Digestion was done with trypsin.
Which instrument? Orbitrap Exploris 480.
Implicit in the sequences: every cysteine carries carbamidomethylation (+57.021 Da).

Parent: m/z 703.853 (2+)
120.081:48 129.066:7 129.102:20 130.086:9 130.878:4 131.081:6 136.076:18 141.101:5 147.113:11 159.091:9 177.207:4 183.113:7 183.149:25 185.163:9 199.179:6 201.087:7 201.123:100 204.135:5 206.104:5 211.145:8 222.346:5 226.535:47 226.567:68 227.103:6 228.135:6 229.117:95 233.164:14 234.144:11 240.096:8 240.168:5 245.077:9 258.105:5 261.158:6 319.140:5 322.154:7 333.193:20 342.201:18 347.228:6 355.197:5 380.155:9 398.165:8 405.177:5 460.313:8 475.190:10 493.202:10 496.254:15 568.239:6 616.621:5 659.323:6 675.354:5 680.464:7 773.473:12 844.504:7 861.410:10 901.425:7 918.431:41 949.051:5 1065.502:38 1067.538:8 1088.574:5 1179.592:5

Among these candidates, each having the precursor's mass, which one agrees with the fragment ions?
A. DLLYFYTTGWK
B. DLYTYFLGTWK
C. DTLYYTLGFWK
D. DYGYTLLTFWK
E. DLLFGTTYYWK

The answer is E.

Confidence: 0.99
Peak labels: 201.123 a2, 229.117 b2, 120.081 imm. F, 918.431 y7, 1065.502 y8, 333.193 y2, 129.102 y1-H2O, 342.201 b3, 136.076 imm. Y, 496.254 y3, 233.164 internal LF-CO, 147.113 y1, 861.410 y6, 130.086 y1-NH3, 159.091 imm. W, 261.158 internal LF, 659.323 y4